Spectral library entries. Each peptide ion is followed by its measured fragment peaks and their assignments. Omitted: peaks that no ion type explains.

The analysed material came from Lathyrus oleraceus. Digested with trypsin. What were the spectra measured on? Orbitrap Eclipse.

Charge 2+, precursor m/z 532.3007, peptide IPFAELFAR
> 84.04   24 "imm(E-H2O)"
> 86.10   223 "imm(L/I)"
> 102.05   11 "imm(E)"
> 120.08   182 "imm(F)"
> 175.12   97 "y1+"
> 183.15   135 "a2+"
> 191.12   33 "internal FA-CO"
> 211.14   79 "b2+"
> 217.13   416 "internal PF-CO"
> 219.11   26 "internal FA"
> 229.13   21 "y2-NH3+"
> 233.17   15 "internal LF-CO"
> 245.13   200 "internal PF"
> 246.16   27 "y2+"
> 261.16   18 "internal LF"
> 316.17   90 "internal PFA"
> 348.16   19 "internal FAE"
> 358.21   17 "b3+"
> 376.20   21 "y3-NH3+"
> 393.23   96 "y3+"
> 427.24   13 "y7++"
> 429.25   14 "b4+"
> 445.21   66 "internal PFAE"
> 461.24   17 "internal FAEL"
> 466.75   16 "y8-H2O++"
> 475.76   999 "y8++"
> 489.29   12 "y4-NH3+"
> 506.31   154 "y4+"
> 530.30   16 "a5+"
> 558.29   34 "b5+"
> 617.34   14 "y5-H2O+"
> 635.35   265 "y5+"
> 706.39   829 "y6+"
> 853.46   889 "y7+"
> 950.51   294 "y8+"
Estimated confidence: 99%

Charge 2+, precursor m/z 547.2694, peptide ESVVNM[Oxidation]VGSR
> 84.04   34 "imm(E-H2O)"
> 102.05   37 "a1+"
> 159.11   56 "internal SV-CO"
> 171.15   104 "internal VV-CO"
> 175.12   65 "y1+"
> 187.11   22 "internal SV"
> 189.09   86 "a2+"
> 199.07   194 "b2-H2O+"
> 199.14   28 "internal VV"
> 214.12   35 "internal VN"
> 217.08   123 "b2+"
> 262.09   44 "internal NM[Oxidation]"
> 262.15   52 "y2+"
> 283.14   37 "y5++"
> 298.14   282 "b3-H2O+"
> 302.14   23 "y3-NH3+"
> 308.16   24 "y6-CH4SO++"
> 316.15   93 "b3+"
> 319.17   357 "y3+"
> 340.16   75 "y6++"
> 361.15   36 "internal VNM[Oxidation]"
> 389.70   94 "y7++"
> 397.21   61 "b4-H2O+"
> 418.24   276 "y4+"
> 439.23   30 "y8++"
> 501.28   92 "y5-CH4SO+"
> 511.25   32 "b5-H2O+"
> 565.28   244 "y5+"
> 615.32   528 "y6-CH4SO+"
> 658.29   100 "b6-H2O+"
> 662.29   69 "y6-NH3+"
> 679.32   999 "y6+"
> 714.39   350 "y7-CH4SO+"
> 761.36   32 "y7-NH3+"
> 778.39   639 "y7+"
> 813.46   100 "y8-CH4SO+"
> 877.46   143 "y8+"
> 964.49   25 "y9+"
Estimated confidence: 99%

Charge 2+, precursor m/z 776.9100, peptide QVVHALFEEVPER
> 110.07   163 "imm(H)"
> 120.08   100 "imm(F)"
> 158.09   93 "y1-NH3+"
> 175.12   423 "y1+"
> 181.11   50 "internal HA-CO"
> 200.14   208 "a2+"
> 209.10   124 "internal HA"
> 210.12   138 "b2-H2O+"
> 228.13   156 "b2+"
> 229.12   80 "internal EV"
> 233.16   227 "internal LF-CO"
> 237.13   102 "internal VH"
> 261.16   165 "internal LF"
> 308.17   58 "internal VHA"
> 309.19   93 "b3-H2O+"
> 327.20   138 "b3+"
> 384.19   107 "y3-NH3+"
> 401.21   241 "y3+"
> 446.25   52 "b4-H2O+"
> 447.23   219 "b4-NH3+"
> 464.26   96 "b4+"
> 500.28   257 "y4+"
> 507.31   57 "a5+"
> 517.29   73 "b5-H2O+"
> 518.27   193 "b5-NH3+"
> 535.30   107 "b5+"
> 604.81   54 "y10-H2O++"
> 613.81   580 "y10++"
> 629.32   178 "y5+"
> 631.36   67 "b6-NH3+"
> 663.34   139 "y11++"
> 758.37   114 "y6+"
> 767.90   854 "precursor-H2O++"
> 768.40   898 "precursor-NH3++"
> 905.44   633 "y7+"
> 1018.52   844 "y8+"
> 1036.51   116 "b9-NH3+"
> 1089.56   999 "y9+"
> 1152.60   65 "b10+"
> 1226.61   587 "y10+"
> 1325.68   250 "y11+"
Estimated confidence: 99%

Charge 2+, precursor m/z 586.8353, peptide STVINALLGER
> 86.10   102 "imm(L/I)"
> 158.09   16 "y1-NH3+"
> 161.09   76 "a2+"
> 171.08   112 "b2-H2O+"
> 173.13   148 "internal TV-CO"
> 175.12   86 "y1+"
> 183.11   15 "internal TV-H2O"
> 185.16   118 "internal VI-CO"
> 189.09   118 "b2+"
> 199.18   35 "internal LL-CO"
> 201.12   37 "internal TV"
> 213.16   34 "internal VI"
> 227.18   17 "internal LL"
> 228.13   31 "internal IN"
> 270.15   562 "b3-H2O+"
> 288.16   77 "b3+"
> 299.17   55 "internal INA"
> 304.16   18 "y2+"
> 327.20   18 "internal VIN"
> 344.16   21 "y3-NH3+"
> 361.18   167 "y3+"
> 373.25   18 "a4+"
> 398.24   16 "internal VINA"
> 401.24   22 "b4+"
> 412.26   23 "internal INAL"
> 457.24   19 "y4-NH3+"
> 474.27   185 "y4+"
> 498.25   24 "b5-NH3+"
> 568.31   18 "b6-H2O+"
> 569.30   26 "b6-NH3+"
> 658.39   321 "y6+"
> 755.41   65 "y7-NH3+"
> 772.43   999 "y7+"
> 868.49   48 "y8-NH3+"
> 885.51   754 "y8+"
> 967.55   16 "y9-NH3+"
> 984.58   250 "y9+"
Estimated confidence: 99%